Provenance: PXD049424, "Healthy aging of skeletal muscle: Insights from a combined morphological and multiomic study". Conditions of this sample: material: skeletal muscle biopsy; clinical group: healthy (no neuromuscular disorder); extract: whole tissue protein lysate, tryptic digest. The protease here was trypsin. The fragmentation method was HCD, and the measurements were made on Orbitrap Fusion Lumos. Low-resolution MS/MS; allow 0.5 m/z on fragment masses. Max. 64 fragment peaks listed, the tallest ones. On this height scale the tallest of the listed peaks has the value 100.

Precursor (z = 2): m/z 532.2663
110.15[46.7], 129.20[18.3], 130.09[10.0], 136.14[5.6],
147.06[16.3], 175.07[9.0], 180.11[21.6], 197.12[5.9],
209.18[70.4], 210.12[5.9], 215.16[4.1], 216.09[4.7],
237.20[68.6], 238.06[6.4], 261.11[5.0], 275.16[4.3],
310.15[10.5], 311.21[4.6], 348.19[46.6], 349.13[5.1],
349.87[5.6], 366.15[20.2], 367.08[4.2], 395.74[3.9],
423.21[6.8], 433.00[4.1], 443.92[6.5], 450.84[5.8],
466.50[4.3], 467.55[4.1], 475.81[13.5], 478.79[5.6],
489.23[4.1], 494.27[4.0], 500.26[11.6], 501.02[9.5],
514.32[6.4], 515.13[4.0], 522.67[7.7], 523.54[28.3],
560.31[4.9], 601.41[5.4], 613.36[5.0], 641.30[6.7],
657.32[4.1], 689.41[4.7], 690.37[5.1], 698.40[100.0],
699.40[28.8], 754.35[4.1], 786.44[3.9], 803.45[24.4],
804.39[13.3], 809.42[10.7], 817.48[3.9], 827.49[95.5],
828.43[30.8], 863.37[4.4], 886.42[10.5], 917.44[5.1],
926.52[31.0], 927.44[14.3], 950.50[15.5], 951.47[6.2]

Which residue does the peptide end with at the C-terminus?
Lysine [K].

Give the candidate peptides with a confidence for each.
IM[Oxidation]NEHLYK
Match confidence: 99%

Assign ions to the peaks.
[(110.15, "immonium H"), (129.20, "y1-H2O"), (136.14, "immonium Y"), (147.06, "y1"), (261.11, "b2"), (310.15, "y2"), (423.21, "y3"), (475.81, "y7++"), (523.54, "precursor-H2O++"), (560.31, "y4"), (641.30, "b5"), (689.41, "y5"), (754.35, "b6"), (786.44, "y6-NH3"), (803.45, "y6"), (804.39, "y6 isotope"), (917.44, "b7"), (950.50, "y7"), (951.47, "y7 isotope")]